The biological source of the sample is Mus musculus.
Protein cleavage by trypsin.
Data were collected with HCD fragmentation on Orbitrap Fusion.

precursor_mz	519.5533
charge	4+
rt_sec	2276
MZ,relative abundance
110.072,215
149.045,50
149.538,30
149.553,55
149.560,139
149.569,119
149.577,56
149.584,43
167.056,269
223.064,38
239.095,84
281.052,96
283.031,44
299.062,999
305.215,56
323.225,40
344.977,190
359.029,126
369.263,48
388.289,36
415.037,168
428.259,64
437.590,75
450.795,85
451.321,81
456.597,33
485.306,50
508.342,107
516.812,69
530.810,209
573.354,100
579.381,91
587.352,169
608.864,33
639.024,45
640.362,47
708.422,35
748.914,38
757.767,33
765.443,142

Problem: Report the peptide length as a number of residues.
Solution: Peptide length = 10 residues.

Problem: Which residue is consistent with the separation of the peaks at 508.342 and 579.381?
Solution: The peaks are 71.039 apart, matching alanine (A) with residue mass 71.037.

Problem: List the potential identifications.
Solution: [TMTpro]-K[TMTpro]YC[Carbamidomethyl]LHGEAGK[TMTpro] [99%]

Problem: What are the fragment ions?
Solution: 451.32 -> y1, 508.34 -> y2, 579.38 -> y3, 708.42 -> y4, 765.44 -> y5, 369.26 -> b1(2+), 450.80 -> b2(2+), 530.81 -> b3(2+), 587.35 -> b4(2+), 437.59 -> b5(3+), 456.60 -> b6(3+), 748.91 -> b7(2+), 110.07 -> immonium H, 305.22 -> intact tag

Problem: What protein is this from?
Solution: Sister chromatid cohesion protein PDS5 homolog A (Pds5a, Q6A026), residues 427 to 436.